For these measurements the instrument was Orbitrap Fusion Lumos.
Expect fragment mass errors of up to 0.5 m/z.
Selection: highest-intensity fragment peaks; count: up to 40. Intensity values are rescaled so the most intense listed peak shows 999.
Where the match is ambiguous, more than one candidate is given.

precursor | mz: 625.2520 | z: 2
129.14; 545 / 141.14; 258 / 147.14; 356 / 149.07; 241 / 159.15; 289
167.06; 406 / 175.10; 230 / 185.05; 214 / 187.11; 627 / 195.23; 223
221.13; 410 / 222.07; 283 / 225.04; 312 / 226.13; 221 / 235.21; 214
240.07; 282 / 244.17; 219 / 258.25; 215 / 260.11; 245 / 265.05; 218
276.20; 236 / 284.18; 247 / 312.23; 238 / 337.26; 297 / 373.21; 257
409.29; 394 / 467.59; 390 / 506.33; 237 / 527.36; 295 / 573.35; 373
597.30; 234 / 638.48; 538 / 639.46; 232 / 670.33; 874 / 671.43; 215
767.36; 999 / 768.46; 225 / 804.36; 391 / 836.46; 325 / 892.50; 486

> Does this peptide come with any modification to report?
Yes. Mods: phosphorylation on S5.

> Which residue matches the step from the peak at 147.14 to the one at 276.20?
The gap amounts to 129.06; the matching residue is glutamate (E) at residue mass 129.04.

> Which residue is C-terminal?
K, that is, lysine.

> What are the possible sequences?
ADEPS(+79.97)PPAEEK
Confidence: almost certain

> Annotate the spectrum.
y1-H2O at 129.14; y1 at 147.14; a2 at 159.15; b2 at 187.11; y2-H2O at 258.25; y2 at 276.20; y8++ at 467.59; y5 at 573.35; y6 at 670.33; y6 iso1 at 671.43; y8-H3PO4 at 836.46

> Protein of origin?
General transcription factor 3C polypeptide 4 (Gtf3c4, Q8BMQ2), residues 13 to 23.